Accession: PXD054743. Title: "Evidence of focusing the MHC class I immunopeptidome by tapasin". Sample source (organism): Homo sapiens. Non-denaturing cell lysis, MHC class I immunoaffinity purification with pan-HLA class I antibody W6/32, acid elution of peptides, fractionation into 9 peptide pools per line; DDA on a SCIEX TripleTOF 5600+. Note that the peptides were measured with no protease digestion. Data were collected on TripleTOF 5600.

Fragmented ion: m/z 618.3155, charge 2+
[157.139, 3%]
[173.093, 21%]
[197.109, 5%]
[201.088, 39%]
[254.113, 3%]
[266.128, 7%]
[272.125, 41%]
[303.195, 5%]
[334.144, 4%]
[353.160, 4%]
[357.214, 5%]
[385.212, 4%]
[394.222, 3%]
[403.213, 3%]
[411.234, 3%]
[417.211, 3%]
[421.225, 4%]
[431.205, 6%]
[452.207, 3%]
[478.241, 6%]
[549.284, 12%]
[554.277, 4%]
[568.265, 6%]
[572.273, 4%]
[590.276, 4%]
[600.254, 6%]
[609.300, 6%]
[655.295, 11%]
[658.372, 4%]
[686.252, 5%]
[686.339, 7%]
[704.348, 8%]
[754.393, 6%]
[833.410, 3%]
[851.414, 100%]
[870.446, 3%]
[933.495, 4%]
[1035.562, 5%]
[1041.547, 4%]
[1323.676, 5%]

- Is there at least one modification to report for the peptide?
  Nope.

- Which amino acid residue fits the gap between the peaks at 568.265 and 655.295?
  Delta = 87.030; match: serine (S) (residue mass 87.032).

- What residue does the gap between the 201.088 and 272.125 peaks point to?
  The match is alanine (A): gap 71.037, residue mass 71.037.

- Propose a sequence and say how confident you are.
  AEALPVSHGAHF
Reliability: 0.99
Runners-up: none in contention

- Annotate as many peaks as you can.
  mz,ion
173.09,a2
201.09,b2
254.11,b3-H2O
266.13,HGA internal
272.13,b3
353.16,SHGA internal
357.21,a4
385.21,b4
403.21,b8^2
417.21,y8-H2O^2
431.21,y4
478.24,PVSHG internal
549.28,PVSHGA internal
568.27,y5
609.30,p-H2O^2
655.30,y6
833.41,y8-H2O
851.41,y8
933.50,b10

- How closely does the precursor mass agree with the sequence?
  The error is +5.6 ppm relative to the theoretical m/z of 618.3120.

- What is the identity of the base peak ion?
  The ion y8 accounts for m/z 851.414: the last 8 residues (PVSHGAHF), charge 1+.

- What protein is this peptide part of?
  Exportin-T (XPOT, O43592), residues 457 to 468.

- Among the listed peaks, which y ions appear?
  y4, y5, y6 and y8.